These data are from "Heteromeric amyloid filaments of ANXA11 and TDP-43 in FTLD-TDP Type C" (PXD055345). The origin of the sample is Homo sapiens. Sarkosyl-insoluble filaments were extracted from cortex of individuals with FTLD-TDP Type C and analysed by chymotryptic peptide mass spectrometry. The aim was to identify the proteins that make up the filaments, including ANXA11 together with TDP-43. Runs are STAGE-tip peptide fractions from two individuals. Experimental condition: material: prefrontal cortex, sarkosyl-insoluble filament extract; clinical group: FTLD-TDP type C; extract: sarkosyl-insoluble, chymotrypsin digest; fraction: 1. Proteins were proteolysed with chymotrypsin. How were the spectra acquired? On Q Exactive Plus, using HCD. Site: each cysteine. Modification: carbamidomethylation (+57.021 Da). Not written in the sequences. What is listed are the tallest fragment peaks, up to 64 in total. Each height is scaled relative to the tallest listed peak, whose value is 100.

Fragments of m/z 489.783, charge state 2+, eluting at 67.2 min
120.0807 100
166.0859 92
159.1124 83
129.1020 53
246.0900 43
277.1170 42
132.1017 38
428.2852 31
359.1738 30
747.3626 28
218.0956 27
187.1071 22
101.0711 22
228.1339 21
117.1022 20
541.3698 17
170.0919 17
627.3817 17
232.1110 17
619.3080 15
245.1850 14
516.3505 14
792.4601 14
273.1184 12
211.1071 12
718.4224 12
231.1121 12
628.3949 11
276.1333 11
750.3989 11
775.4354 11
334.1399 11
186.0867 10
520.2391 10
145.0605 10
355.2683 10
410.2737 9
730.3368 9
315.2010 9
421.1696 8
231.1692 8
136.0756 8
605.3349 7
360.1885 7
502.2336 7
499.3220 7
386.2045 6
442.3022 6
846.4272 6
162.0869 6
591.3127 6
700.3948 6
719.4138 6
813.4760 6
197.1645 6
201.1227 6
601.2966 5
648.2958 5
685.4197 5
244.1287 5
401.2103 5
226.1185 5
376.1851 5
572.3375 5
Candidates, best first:
1) SVKIISGQF [99%]
Mods: none | Bond coverage: 7 of 8 | From protein: 1-phosphatidylinositol 4,5-bisphosphate phosphodiesterase beta-1 (PLCB1, Q9NQ66) | Observed mass: 977.551 Da | Stretches of unproven order: S1-V2
Peak identities:
ion	m/z
immonium Q	101.0711
immonium F	120.0807
SG internal	145.0605
a2+	159.1124
y1+	166.0859
GQ internal	186.0867
b2+	187.1071
IS internal	201.1227
SGQ internal	273.1184
y2-H2O+	276.1333
y2-NH3+	277.1170
b3+	315.2010
y3-NH3+	334.1399
KII internal	355.2683
ISGQ internal	386.2045
b4-H2O+	410.2737
y4-NH3+	421.1696
b4+	428.2852
KIIS internal	442.3022
b5+	541.3698
b6+	628.3949
b7+	685.4197
y7-NH3+	775.4354
y7+	792.4601
b8+	813.4760